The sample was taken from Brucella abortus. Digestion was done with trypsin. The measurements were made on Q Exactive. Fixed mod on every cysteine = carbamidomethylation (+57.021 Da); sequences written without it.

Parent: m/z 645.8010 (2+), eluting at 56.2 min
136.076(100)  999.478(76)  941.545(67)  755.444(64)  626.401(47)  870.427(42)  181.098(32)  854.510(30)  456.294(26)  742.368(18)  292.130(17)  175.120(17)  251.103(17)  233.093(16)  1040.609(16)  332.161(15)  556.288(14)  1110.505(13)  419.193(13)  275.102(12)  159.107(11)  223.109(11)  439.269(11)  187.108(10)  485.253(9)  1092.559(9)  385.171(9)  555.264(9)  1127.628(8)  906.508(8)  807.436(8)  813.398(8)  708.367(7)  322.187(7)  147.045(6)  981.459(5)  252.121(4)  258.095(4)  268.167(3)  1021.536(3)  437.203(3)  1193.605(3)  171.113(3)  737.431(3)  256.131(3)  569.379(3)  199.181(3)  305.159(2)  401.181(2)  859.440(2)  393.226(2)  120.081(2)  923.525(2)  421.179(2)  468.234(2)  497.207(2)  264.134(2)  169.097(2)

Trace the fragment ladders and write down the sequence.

For the precursor at m/z 645.8010 in charge state 2+, the neutral mass is 1289.587 Da.

y series (read from the C-terminus; start 19.018, water plus a proton):
y1 175.120: +156.102 = R
y2 322.187: +147.067 = F
y3 485.253: +163.066 = Y
y4 556.288: +71.035 = A
y5 742.368: +186.080 = W
y6 813.398: +71.030 = A
y7 870.427: +57.029 = G
y8 999.478: +129.051 = E
Final y -> MH+: 291.12 = possibly Q + Y (order not shown)

Here is the b series, read from the N-terminus and starting from a proton (1.007):
b2 292.130: +291.123 = possibly Q + Y (order not shown)
b3 421.179: +129.049 = E

Result: [291.123]EGAWAYFR, incomplete where a mass is shown.

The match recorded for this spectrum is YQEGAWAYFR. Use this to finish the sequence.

YQ weighs 291.122, for the gap of 291.123.
Total: 1289.583 Da calculated, 1289.587 Da from the precursor.

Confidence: high
Ions assigned: imm. F = 120.08 | imm. Y = 136.08 | y1 = 175.12 | a2 = 264.13 | b2-NH3 = 275.10 | b2 = 292.13 | y2-NH3 = 305.16 | y2 = 322.19 | b3 = 421.18 | y3 = 485.25 | y9-H2O 2+ = 555.26 | y4 = 556.29 | y5 = 742.37 | y6 = 813.40 | y7 = 870.43 | y8-H2O = 981.46 | y8 = 999.48 | y9-NH3 = 1110.51
Probably mixed in: YSVSVEGLPALR (2+, m/z 645.86): b2 = 251.10 | b4 = 437.20 | y4 = 456.29 | y5 = 569.38 | y6 = 626.40 | y7 = 755.44 | y8 = 854.51 | y9 = 941.55 | y10 = 1040.61